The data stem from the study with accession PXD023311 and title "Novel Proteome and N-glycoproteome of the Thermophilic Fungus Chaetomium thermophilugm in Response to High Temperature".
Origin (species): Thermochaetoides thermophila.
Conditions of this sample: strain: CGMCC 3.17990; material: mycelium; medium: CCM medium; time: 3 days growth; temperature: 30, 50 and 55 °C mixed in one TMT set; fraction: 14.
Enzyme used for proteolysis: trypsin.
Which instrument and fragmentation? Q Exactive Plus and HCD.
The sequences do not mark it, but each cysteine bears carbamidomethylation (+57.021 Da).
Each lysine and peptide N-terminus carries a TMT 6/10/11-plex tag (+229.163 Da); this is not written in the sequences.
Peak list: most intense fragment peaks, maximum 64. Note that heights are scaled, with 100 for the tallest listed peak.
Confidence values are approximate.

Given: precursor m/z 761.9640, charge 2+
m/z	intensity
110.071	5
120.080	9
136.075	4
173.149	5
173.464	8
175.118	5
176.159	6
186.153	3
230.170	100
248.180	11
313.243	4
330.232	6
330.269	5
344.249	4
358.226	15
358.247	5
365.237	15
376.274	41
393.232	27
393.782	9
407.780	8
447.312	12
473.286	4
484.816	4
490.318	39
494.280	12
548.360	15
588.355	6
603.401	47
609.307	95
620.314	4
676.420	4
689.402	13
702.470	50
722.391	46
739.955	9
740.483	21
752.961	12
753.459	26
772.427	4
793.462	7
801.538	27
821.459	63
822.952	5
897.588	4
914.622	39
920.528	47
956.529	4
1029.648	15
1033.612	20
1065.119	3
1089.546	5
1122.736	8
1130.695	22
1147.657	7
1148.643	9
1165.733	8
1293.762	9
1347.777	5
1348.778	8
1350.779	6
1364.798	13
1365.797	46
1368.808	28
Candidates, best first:
1. YTDLVVLNK - almost certain, 99%
Matched intensity: 66%
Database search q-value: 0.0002
Neutral mass: 1521.913 Da
Stretches of unproven order: none
Ions assigned:
110.071	5	?
120.080	9	?
136.075	4	immonium Y
173.149	5	?
173.464	8	?
175.118	5	?
176.159	6	?
186.153	3	?
230.170	100	whole tag
248.180	11	?
313.243	4	?
330.232	6	?
330.269	5	?
344.249	4	?
358.226	15	?
358.247	5	?
365.237	15	a1
376.274	41	y1
393.232	27	b1
393.782	9	?
407.780	8	?
447.312	12	?
473.286	4	y2-17
484.816	4	?
490.318	39	y2
494.280	12	b2
548.360	15	?
588.355	6	?
603.401	47	y3
609.307	95	b3
620.314	4	?
676.420	4	?
689.402	13	?
702.470	50	y4
722.391	46	b4
739.955	9	?
740.483	21	?
752.961	12	p-18^2
753.459	26	?
772.427	4	?
793.462	7	a5
801.538	27	y5
821.459	63	b5
822.952	5	?
897.588	4	y6-17
914.622	39	y6
920.528	47	b6
956.529	4	?
1029.648	15	y7
1033.612	20	b7
1065.119	3	?
1089.546	5	?
1122.736	8	?
1130.695	22	y8
1147.657	7	b8
1148.643	9	?
1165.733	8	?
1293.762	9	?
1347.777	5	?
1348.778	8	?
1350.779	6	?
1364.798	13	?
1365.797	46	?
1368.808	28	?